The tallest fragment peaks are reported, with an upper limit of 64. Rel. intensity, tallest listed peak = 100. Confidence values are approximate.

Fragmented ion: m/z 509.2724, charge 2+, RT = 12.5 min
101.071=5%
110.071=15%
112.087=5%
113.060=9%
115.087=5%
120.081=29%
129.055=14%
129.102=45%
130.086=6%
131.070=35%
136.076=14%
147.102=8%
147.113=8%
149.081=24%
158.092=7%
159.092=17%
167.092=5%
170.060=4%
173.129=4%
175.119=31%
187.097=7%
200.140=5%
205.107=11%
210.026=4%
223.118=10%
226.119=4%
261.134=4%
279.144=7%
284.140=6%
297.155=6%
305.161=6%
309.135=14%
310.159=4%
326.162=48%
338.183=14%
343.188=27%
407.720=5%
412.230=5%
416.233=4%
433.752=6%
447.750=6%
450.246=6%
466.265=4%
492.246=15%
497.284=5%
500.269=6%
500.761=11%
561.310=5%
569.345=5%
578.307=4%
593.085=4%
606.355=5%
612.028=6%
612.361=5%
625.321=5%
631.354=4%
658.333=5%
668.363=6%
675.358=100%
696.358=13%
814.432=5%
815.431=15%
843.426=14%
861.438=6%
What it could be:
- WRPQGAFR: 0.99
Modified residues: none | Theoretical neutral mass: 1016.5304 Da | Intensity explained: 53% | Bond coverage: 7 of 7 | Protein match: E3 SUMO-protein ligase RanBP2 (Nup358, A0A0B4K7J2) | Protein positions: 370-377 | Species: Drosophila melanogaster | Order taken from the database: none
Annotated peaks:
mz,ion
675.358,y6
326.162,b2-NH3
175.119,y1
120.081,imm(F)
343.188,b2
159.092,imm(W)
815.431,a7
338.183,y6 2+
843.426,b7
696.358,b6
500.761,parent-NH3 2+
158.092,y1-NH3
305.161,y2-NH3
450.246,y4
500.269,parent-H2O 2+
668.363,a6
658.333,y6-NH3
814.432,y7-NH3
407.720,y7-NH3 2+
101.071,imm(Q)
112.087,imm(R-NH3)
625.321,b5
226.119,internal PQ
416.233,y7 2+
578.307,y5

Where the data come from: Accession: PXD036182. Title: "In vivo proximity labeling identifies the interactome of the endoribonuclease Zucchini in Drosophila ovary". Sample organism: Drosophila melanogaster. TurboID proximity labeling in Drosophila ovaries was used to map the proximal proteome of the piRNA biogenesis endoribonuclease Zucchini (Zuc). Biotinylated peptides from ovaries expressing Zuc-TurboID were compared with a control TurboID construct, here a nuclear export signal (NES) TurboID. The sample: material: ovary; genotype: transgenic Zucchini-TurboID; treatment: bait: Zucchini-TurboID; extract: streptavidin-enriched biotinylated peptides. Protein digestion was performed with trypsin. The instrument in this experiment was Orbitrap Eclipse; ions were fragmented by HCD.